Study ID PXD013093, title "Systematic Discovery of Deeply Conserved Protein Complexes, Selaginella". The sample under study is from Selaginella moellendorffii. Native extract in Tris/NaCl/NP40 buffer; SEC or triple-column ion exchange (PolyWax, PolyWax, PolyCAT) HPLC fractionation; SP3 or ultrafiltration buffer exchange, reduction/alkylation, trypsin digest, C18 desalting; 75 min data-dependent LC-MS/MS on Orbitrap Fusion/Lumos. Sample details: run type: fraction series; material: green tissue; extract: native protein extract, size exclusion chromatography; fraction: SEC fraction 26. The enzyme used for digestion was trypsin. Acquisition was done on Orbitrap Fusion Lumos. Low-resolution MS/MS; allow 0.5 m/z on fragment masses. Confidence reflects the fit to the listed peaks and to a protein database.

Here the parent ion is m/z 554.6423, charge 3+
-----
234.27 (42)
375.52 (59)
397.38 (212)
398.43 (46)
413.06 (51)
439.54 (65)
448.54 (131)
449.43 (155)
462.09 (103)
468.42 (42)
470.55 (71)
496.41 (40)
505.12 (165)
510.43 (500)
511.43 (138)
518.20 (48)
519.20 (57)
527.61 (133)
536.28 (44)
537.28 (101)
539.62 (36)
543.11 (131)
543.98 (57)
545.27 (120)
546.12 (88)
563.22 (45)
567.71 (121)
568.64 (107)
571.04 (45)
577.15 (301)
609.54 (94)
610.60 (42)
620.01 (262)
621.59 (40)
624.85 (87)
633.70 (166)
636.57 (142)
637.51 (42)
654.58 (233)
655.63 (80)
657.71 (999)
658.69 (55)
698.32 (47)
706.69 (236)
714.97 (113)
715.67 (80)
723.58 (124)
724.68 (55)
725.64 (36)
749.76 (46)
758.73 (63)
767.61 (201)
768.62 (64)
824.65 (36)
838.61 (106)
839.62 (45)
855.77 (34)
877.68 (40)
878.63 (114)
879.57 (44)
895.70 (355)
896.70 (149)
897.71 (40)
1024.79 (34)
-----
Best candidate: KPLEVSIGDNVLYSK
Match probability: 99%
PTMs: none | Calculated mass: 1660.9036 Da | Matched intensity: 52% | Bonds covered: 9 of 14 | Order not shown by the fragments: K1-E4, V5-S6, S14-K15
Identified fragments:
234.27: y2
397.38: y3
398.43: y3 isotope
413.06: b8++
448.54: y8++
468.42: b4
470.55: b9++
505.12: y9++
510.43: y4
511.43: y4 isotope
527.61: b10++
577.15: b11++
609.54: y5
610.60: y5 isotope
633.70: b12++
636.57: b6-H2O
654.58: b6
655.63: b6 isotope
714.97: b13++
723.58: y6
724.68: y6 isotope
767.61: b7 or y14++
824.65: b8
838.61: y7
839.62: y7 isotope
878.63: y8-NH3
879.57: y8-NH3 isotope
895.70: y8
896.70: y8 isotope